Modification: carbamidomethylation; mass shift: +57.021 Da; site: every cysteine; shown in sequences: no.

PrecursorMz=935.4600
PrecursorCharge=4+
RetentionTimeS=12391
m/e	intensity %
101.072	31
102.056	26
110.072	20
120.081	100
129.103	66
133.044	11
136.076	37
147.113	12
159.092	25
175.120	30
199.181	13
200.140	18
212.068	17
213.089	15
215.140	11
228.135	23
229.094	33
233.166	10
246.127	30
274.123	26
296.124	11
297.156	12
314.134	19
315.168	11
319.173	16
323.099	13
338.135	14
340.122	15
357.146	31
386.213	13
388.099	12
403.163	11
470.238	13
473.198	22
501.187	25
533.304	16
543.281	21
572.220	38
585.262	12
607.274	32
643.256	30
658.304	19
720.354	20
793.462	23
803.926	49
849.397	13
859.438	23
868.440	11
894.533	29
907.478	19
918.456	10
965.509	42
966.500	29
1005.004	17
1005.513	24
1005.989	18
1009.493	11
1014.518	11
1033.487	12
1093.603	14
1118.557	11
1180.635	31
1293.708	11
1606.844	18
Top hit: NNQLDPTSKEDFLN(+0.98)ICIEPDTISKGDFITIGSR
Estimated probability: 0.55
Competing matches: NNQLDPTSKEDFLNICIEPDTISKGDFITIGSR picked at isotope +1 (confidence 0.30)
The 1 Da shift has two readings: isotope or deamidation.
Species: Homo sapiens
Measured neutral mass: 3737.811 Da
Identified fragments (best match):
101.072,immonium Q
102.056,immonium E
120.081,immonium F
133.044,immonium C(cam)
175.120,y(1)
212.068,b(2)-NH3
229.094,b(2)
296.124,internal DPT-H2O
314.134,internal DPT
319.173,y(3)
340.122,b(3)-NH3
357.146,b(3)
403.163,internal CIE
470.238,b(4)
533.304,y(5)
543.281,internal PTSKE
585.262,b(5)
658.304,internal PTSKED
793.462,y(7)
803.926,y(15) 2+
859.438,y(16)-H2O 2+
868.440,y(16) 2+
965.509,y(9)
1005.004,y(18) 2+
1005.513,y(18) 2+ 13C
1093.603,y(10)
1180.635,y(11)
1293.708,y(12)
1606.844,y(15)

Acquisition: The origin of the sample is Homo sapiens. The sample: material: peripheral blood mononuclear cells; treatment: untreated control; extract: nuclear proteins; method: Q Exactive LC-MS/MS. Enzyme: trypsin. Fragmentation | HCD.